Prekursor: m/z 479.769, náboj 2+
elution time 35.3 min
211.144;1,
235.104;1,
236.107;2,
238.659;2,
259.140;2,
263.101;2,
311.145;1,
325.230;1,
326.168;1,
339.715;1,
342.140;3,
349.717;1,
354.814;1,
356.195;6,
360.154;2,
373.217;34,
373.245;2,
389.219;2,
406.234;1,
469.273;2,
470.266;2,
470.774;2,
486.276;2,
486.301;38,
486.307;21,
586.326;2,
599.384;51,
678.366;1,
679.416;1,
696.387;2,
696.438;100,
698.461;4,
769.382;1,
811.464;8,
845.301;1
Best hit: FDPLLPTR
How sure: near certain
Close rivals: none in contention
Chemical formula: C45H71N11O12; Monoisotopic mass: 957.5284 Da; Cleavages seen: 5 of 7; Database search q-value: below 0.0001; Observed mass: 957.523 Da; Cleavage: one end was not made by the enzyme; Order not shown by the fragments: P6-R8
Ions assigned: [(211.144, "int PL"), (235.104, "a_2"), (259.140, "y_2-NH3"), (263.101, "b_2"), (326.168, "int DPL"), (339.715, "y_6-H2O(2+)"), (342.140, "b_3-H2O"), (356.195, "y_3-NH3"), (360.154, "b_3"), (373.217, "y_3"), (406.234, "y_7(2+)"), (469.273, "y_4-NH3"), (486.301, "y_4"), (586.326, "b_5"), (599.384, "y_5"), (679.416, "y_6-NH3"), (696.438, "y_6"), (811.464, "y_7")]

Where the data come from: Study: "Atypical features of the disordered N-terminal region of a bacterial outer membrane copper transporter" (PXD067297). Organism of origin: Caulobacter vibrioides NA1000. Conditions of this sample: strain: NA1000; medium: PYE. Protein cleavage by trypsin. The data come from timsTOF Pro.